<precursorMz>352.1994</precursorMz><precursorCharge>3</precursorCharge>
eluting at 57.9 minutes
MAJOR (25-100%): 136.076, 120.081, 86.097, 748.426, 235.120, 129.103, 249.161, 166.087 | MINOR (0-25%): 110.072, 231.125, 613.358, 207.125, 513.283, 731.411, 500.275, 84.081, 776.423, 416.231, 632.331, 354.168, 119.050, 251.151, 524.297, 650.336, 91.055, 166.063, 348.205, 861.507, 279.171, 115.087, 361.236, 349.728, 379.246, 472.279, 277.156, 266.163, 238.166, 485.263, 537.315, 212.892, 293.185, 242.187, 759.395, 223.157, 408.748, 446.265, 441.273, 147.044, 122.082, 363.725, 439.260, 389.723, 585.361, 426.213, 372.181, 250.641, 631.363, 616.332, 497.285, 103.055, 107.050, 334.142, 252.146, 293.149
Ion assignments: {"84.081": "immonium K-NH3", "86.097": "immonium L/I", "110.072": "immonium H", "120.081": "immonium F", "136.076": "immonium Y", "166.087": "y1", "207.125": "int HP-CO", "223.157": "int HL-CO", "235.120": "int HP", "238.166": "int KH-CO", "242.187": "int IK", "249.161": "a2", "251.151": "int HL", "266.163": "int KH", "277.156": "b2", "279.171": "y2", "348.205": "int PHL", "372.181": "int HPH", "379.246": "int IKH", "389.723": "y6++", "416.231": "y3", "446.265": "y7++", "485.263": "int HPHL", "500.275": "int KHPH", "513.283": "y4", "524.297": "b4-H2O", "748.426": "a6", "759.395": "b6-NH3", "776.423": "b6"}
Potential peptides:
1. YIKHPHLF | firm
Mods: none
Elemental formula: C53H75N13O10
Monoisotopic mass: 1053.5760 Da
Precursor mass error: +0.4 ppm
Share of listed intensity explained: 73%
Bond coverage: 6 of 7
Protein's organism: Homo sapiens
Order not fixed by the main ion series: K3-H4

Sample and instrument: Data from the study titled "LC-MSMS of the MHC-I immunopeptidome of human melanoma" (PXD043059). The sample analysed here came from Homo sapiens. Recorded for this sample: extract: MHC class I immunoprecipitated peptides. Protease digestion: not performed. What were the spectra measured on? orbitrap.